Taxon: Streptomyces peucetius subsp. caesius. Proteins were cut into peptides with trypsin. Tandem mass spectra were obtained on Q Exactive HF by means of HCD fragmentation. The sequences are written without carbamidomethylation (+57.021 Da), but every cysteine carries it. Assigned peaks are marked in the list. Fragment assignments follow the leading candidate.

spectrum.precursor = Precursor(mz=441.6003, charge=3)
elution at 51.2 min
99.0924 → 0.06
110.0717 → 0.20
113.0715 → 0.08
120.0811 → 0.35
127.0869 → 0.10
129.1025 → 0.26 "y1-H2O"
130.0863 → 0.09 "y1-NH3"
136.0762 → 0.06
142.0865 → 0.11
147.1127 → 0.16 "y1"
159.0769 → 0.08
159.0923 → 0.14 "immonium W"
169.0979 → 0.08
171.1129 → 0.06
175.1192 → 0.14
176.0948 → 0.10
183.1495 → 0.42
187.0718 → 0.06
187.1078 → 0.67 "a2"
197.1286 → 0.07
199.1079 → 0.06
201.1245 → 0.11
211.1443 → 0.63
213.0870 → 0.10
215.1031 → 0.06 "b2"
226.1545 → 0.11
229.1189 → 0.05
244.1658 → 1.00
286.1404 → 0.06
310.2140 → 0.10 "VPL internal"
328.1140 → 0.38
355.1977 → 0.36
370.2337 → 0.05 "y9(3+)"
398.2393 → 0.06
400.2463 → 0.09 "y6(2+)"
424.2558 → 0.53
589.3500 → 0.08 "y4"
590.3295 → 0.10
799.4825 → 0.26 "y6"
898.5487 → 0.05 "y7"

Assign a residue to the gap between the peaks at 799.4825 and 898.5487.
Taking the difference yields 99.0662, in agreement with valine (V), residue mass 99.0684.

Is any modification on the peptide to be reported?
No.

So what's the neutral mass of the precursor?
Using (m/z − 1.00728) × 3, the mass is 1321.779 Da.

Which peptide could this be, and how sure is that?
#1 DVPLVPLWQKK [almost certain, 99%]